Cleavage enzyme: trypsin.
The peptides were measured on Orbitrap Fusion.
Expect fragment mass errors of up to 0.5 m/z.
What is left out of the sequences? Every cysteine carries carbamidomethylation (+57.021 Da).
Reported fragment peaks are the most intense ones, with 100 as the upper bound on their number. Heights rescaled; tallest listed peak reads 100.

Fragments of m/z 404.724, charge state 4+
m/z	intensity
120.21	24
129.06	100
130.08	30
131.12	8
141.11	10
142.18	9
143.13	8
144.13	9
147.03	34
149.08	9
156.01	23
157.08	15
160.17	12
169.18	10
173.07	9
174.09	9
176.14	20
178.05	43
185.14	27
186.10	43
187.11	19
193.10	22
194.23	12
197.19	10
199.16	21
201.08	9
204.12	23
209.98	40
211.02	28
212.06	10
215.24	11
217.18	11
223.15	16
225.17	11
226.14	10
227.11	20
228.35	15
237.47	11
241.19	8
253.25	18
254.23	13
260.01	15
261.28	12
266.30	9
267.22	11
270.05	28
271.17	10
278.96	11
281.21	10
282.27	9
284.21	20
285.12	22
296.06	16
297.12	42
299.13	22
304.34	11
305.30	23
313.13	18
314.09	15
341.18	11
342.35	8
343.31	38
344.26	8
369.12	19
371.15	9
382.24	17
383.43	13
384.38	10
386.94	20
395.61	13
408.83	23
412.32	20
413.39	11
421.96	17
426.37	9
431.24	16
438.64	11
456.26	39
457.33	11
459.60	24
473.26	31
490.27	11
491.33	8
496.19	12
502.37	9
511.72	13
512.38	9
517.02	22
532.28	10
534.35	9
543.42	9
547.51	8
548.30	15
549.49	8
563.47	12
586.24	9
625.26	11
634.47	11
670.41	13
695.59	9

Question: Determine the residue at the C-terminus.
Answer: That is lysine (K).

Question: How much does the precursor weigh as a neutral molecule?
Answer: The m/z less the proton mass (1.00728), all multiplied by 4, is 1614.867 Da.

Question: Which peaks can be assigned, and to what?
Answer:
| m/z | ion |
|---|---|
| 147.03 | y_1 +K |
| 204.12 | y_2 +G |
| 305.30 | y_3 +T |
| 408.83 | y_7++ |
| 517.02 | y_9++ +DT |
| 341.18 | b_3 +IRA |
| 456.26 | b_4 +D |
| 129.06 | y_1-H2O |
| 186.10 | y_2-H2O |

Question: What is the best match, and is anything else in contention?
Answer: {"IRADQDTIRELTGK": "confident"}

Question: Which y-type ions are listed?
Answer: y1, y2, y3, y7 and y9.

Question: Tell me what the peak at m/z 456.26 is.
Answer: At m/z 456.26: b_4, corresponding to the first 4 residues (IRAD), charge 1+.